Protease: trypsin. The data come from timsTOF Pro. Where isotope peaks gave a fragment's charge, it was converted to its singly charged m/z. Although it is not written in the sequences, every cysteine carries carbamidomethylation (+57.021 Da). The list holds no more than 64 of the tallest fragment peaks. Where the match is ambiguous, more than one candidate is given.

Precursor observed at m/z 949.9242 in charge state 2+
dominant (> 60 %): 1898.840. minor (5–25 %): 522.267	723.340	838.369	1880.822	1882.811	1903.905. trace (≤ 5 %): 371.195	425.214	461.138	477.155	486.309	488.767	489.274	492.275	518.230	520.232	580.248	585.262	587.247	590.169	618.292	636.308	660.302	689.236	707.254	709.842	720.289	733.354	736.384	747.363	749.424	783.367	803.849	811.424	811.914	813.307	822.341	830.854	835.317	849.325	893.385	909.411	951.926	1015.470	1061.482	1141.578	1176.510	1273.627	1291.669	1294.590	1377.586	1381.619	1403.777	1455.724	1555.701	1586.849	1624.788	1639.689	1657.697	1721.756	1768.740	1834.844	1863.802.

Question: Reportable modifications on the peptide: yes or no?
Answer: Yes. What should be reported: oxidation on M4.

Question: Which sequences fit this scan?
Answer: IQEM(ox)SDEVLDSNPYSR
Confidence: 99%

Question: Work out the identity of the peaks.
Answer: b3 371.195; y3 425.214; b4 518.230; y4 522.267; b5-H2O 587.247; y5-H2O 618.292; y5 636.308; b6 720.289; y6 723.340; y7 838.369; b7 849.325; y15++ 893.385; b9 1061.482; b10 1176.510; y11 1294.590; b12 1377.586; y12 1381.619; y14-H2O 1639.689; y14 1657.697; y15-CH4SO 1721.756; y15-NH3 1768.740; prec 1898.840

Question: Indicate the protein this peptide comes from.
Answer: Ubiquitin-like modifier-activating enzyme 5 (Uba5, Q8VE47), residues 38 to 53.